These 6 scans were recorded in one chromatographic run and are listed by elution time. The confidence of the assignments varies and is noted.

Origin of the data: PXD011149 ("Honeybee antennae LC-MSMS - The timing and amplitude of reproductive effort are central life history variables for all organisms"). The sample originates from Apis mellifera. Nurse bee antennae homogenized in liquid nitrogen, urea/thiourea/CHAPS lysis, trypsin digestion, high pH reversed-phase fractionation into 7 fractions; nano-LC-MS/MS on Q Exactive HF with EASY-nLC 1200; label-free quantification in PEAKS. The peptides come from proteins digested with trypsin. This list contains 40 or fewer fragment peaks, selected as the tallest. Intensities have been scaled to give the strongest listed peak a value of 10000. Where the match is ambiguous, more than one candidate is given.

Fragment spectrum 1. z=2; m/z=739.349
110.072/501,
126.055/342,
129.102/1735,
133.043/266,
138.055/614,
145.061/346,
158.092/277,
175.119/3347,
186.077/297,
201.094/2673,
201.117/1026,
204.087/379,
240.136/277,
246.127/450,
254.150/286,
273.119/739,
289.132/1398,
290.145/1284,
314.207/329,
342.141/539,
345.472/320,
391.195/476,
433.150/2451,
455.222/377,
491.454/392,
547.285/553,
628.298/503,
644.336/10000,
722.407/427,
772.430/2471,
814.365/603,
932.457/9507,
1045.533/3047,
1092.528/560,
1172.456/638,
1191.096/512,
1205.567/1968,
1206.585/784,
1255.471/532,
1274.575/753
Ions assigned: 133.043 is Imm-C(cam), 145.061 is b2, 158.092 is y1-17, 175.119 is y1, 254.150 is int PGV, 273.119 is b3, 289.132 is int C(+57.02)K, 290.145 is y2, 391.195 is y3, 433.150 is b4, 547.285 is y5, 644.336 is y6, 772.430 is y7, 932.457 is y8, 1045.533 is y9, 1205.567 is y10
Best candidate: SGQC(+57.02)IC(+57.02)KPGVTDR, probability 0.99
Precursor neutral mass: 1476.683 Da

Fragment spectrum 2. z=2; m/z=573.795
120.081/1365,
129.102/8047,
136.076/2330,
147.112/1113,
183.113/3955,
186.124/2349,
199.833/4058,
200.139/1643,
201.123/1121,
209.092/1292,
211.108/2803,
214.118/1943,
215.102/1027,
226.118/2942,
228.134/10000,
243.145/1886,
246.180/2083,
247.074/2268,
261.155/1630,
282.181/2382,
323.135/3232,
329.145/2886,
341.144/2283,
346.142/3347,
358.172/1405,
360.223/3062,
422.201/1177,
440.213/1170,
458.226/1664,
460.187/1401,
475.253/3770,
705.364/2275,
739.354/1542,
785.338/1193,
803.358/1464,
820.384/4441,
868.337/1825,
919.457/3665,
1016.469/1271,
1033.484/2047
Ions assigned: 200.139 is a2, 211.108 is b2-17, 228.134 is b2, 246.180 is y2, 329.145 is int NVD, 346.142 is int VDM, 358.172 is int DNK, 360.223 is y3, 458.226 is y4-17, 460.187 is int NVDM, 475.253 is y4, 705.364 is y6, 803.358 is y7-17, 820.384 is y7, 919.457 is y8, 1016.469 is y9-17, 1033.484 is y9
Best candidate: INVDMVDNKV, probability 0.99
Precursor neutral mass: 1145.575 Da

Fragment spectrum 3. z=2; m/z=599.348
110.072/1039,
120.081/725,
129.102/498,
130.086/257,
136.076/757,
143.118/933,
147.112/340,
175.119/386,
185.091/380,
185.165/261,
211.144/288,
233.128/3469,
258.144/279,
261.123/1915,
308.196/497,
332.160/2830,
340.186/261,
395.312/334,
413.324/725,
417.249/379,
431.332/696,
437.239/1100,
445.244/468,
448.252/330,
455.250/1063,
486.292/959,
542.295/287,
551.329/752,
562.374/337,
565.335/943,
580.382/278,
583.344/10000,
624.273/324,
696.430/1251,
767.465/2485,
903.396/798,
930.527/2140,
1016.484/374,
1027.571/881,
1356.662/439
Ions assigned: 129.102 is y1-18, 130.086 is y1-17, 136.076 is Imm-Y, 143.118 is a2, 147.112 is y1, 211.144 is int IP, 233.128 is int PY-28, 258.144 is y2-18, 261.123 is int PY, 308.196 is int LPP, 332.160 is int PYA, 340.186 is int PLE, 437.239 is int PPLE, 445.244 is int IPYA, 486.292 is y4, 542.295 is int PYALP, 565.335 is y5-18, 583.344 is y5, 696.430 is y6, 767.465 is y7, 930.527 is y8, 1027.571 is y9
Best candidate: GIPYALPPLEK, probability 0.99
Precursor neutral mass: 1196.681 Da

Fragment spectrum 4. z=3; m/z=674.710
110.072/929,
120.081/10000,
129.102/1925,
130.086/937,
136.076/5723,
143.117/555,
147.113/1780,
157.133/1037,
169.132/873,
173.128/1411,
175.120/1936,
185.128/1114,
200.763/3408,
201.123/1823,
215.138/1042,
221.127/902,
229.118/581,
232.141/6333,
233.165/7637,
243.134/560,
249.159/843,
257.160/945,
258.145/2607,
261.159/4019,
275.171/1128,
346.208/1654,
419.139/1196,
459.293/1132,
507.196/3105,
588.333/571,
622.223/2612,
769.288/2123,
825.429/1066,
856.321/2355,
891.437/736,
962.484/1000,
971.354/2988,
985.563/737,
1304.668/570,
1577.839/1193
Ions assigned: 110.072 is Imm-H, 120.081 is Imm-F, 129.102 is y1-18, 130.086 is y1-17, 147.113 is y1, 157.133 is int LA-28, 185.128 is int LA, 201.123 is int VE-28, 215.138 is int EL-28, 229.118 is int VE, 233.165 is a2, 243.134 is int EL, 257.160 is y2-18, 258.145 is y2-17, 261.159 is b2, 275.171 is y2, 346.208 is y3, 459.293 is y4, 588.333 is y5, 985.563 is y9, 1577.839 is y16
Best candidate: FILAGAGGVNHNALVELAQK, probability 0.90
Precursor neutral mass: 2021.108 Da

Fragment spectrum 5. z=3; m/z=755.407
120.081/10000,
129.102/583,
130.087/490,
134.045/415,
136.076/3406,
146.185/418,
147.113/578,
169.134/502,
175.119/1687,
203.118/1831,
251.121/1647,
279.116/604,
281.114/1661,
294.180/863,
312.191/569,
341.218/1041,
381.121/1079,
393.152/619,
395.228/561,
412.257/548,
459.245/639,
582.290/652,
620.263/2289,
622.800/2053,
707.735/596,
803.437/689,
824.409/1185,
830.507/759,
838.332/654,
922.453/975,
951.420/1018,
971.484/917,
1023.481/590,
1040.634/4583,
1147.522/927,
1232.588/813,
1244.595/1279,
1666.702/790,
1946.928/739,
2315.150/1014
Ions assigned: 175.119 is y1, 294.180 is int PPV, 312.191 is int PIT, 341.218 is b3, 395.228 is int PSPI, 412.257 is int INLA, 620.263 is y5, 622.800 is y11^2, 838.332 is y7, 951.420 is y8, 1244.595 is y11
Best candidate: IINLAPSPITPPVLSMPGMC(+57.02)R, probability 0.85
Precursor neutral mass: 2263.199 Da

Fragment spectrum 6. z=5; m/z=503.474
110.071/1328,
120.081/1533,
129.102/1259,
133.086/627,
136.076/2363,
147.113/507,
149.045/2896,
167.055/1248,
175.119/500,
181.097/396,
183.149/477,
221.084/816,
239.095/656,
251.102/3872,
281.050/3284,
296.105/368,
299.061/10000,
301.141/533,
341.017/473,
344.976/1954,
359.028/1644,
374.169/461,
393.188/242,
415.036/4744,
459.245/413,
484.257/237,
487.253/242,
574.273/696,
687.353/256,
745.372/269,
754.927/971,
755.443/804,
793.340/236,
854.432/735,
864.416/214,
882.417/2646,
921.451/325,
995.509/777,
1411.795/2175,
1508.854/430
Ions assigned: 120.081 is Imm-F, 129.102 is y1-18, 136.076 is Imm-Y, 147.113 is y1, 754.927 is y13^2, 1411.795 is y12, 1508.854 is y13
Best candidate: VC(+57.02)MKPFELPPNRPGEKPYLLK, probability 0.60
Precursor neutral mass: 2512.334 Da